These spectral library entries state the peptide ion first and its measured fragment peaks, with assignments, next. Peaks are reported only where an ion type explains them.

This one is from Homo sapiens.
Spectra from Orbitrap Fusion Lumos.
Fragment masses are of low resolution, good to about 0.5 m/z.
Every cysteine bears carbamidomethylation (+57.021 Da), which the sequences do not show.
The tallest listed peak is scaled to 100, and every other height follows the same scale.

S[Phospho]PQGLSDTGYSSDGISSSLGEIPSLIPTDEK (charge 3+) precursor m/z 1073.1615
129.15 3 y1-H2O
136.12 3 Y immonium
167.06 4 b2-H3PO4
258.11 7 y2-H2O
276.13 7 y2
352.14 4 b4-H3PO4
383.27 9 b7++
393.19 5 b3
465.30 8 b5-H3PO4
492.28 5 y4
500.37 8 y9++
563.26 7 b5
571.32 8 y5-H2O
589.30 100 y5
590.30 25 y5 13C
632.21 4 b6-H2O
667.29 5 b7-H3PO4
702.39 11 y6
703.41 5 y6 13C
768.37 5 b8-H3PO4
825.33 4 b9-H3PO4
902.51 5 y8
988.47 9 b10-H3PO4
989.57 6 b10-H3PO4 13C
999.59 52 y9
1000.55 35 y9 13C
1086.40 4 b10
1112.60 8 y10
1113.72 5 y10 13C
1173.53 3 b11
1298.70 8 y12
1299.77 5 y12 13C
How sure: 0.98